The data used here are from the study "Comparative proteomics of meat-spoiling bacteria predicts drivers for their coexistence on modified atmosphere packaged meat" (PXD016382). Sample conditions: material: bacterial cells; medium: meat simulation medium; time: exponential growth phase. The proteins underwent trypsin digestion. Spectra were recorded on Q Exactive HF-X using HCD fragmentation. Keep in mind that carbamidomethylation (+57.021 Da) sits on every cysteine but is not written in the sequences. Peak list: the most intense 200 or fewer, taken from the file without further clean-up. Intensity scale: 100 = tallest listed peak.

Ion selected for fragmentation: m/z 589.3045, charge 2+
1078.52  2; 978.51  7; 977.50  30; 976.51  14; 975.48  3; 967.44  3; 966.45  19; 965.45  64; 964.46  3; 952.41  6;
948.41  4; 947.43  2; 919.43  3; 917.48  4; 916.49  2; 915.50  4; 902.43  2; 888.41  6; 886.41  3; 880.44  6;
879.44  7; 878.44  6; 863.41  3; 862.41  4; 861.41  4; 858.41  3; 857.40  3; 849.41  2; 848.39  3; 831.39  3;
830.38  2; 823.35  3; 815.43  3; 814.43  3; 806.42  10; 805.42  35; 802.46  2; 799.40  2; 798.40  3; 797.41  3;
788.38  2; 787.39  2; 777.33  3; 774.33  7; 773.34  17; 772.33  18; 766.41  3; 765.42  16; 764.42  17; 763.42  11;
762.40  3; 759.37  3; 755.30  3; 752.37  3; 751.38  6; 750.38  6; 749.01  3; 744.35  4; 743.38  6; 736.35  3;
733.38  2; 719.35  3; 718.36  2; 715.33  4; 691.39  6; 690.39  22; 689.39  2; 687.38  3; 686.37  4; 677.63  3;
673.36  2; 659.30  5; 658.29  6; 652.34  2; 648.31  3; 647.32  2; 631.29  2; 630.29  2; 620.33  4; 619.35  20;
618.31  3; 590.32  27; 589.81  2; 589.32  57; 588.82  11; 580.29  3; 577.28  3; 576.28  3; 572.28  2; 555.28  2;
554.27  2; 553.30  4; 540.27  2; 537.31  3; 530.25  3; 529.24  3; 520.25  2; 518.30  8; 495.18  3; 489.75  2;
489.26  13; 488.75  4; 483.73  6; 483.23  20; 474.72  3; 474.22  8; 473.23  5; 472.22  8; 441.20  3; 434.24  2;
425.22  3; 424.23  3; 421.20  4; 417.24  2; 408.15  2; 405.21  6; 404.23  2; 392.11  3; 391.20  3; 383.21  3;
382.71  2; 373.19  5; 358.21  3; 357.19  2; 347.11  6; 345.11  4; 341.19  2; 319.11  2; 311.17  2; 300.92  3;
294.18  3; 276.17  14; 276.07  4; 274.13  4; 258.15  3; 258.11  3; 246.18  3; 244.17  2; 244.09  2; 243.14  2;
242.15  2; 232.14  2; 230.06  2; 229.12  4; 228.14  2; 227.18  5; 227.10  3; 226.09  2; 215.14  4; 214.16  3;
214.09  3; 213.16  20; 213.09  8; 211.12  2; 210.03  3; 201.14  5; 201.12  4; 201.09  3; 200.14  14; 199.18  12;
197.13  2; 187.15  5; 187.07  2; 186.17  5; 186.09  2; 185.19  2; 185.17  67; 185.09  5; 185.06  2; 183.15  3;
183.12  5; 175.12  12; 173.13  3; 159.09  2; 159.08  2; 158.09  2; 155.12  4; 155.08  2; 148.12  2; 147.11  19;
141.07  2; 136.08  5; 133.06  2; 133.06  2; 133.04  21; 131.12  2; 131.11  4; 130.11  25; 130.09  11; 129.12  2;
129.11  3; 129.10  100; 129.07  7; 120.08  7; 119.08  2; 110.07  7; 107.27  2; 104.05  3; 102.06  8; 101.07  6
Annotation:
y1 175.12
y2 276.17
y3 405.21
y4 518.30
y5 619.35
y6 690.39
y7 805.42
y8 965.45
y8^2 483.23
b2 213.16
b3 373.19
b8 902.43
y1-NH3 158.09
y6-NH3 673.36
y7-NH3 788.38
y8-H2O 947.43
y8-NH3 948.41
y8-H2O^2 474.22
a2 185.17
internal CN[+0.9840]A 347.11
Imm-E 102.06
Imm-R 129.11
Imm-C(cam) 133.04
a2 M+1 186.17
b2 M+1 214.16
y8-H2O^2 M+1 474.72
y8^2 M+1 483.73
y6 M+1 691.39
y7 M+1 806.42
y8 M+1 966.45
Putative peptide: VICN[+0.9840]ATLETR (0.99)
Explained intensity: 31% | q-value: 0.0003 | Organism: Carnobacterium maltaromaticum | Order not shown by the fragments: V1-I2